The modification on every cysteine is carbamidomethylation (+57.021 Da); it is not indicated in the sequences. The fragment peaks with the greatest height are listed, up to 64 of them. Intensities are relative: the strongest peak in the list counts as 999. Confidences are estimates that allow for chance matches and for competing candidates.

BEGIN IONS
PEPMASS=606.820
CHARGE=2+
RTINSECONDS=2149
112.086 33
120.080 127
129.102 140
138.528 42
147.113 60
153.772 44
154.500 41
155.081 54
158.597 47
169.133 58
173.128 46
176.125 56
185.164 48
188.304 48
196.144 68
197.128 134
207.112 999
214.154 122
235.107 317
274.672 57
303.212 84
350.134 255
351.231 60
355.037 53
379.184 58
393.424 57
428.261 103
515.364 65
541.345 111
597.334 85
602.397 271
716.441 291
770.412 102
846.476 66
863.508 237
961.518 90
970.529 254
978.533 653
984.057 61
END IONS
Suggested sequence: SFDFNSVLRK
How sure: secure
Chemical formula: C55H85N15O16 | Calculated monoisotopic mass: 1211.6299 Da | Share of listed intensity explained: 65% | Backbone bonds with an ion: 7 of 9 | Protein match: Exopolyphosphatase-like protein (Fjoh_1868, A5FIS7) | Residues: 222-231 | Precursor neutral mass: 1211.625 Da
Fragment matches:
112.086 → imm(R-NH3)
120.080 → imm(F)
129.102 → y1-H2O+
147.113 → y1+
207.112 → a2+
235.107 → b2+
303.212 → y2+
350.134 → b3+
515.364 → y4+
602.397 → y5+
716.441 → y6+
846.476 → y7-NH3+
863.508 → y7+
978.533 → y8+

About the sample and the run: The sample was obtained from Flavobacterium johnsoniae UW101. Recorded for this sample: strain: UW101; extract: SDS-PAGE gel bands, trypsin digest. Peptides were produced with trypsin as the protease. Tandem mass spectra were obtained on Orbitrap Fusion Lumos.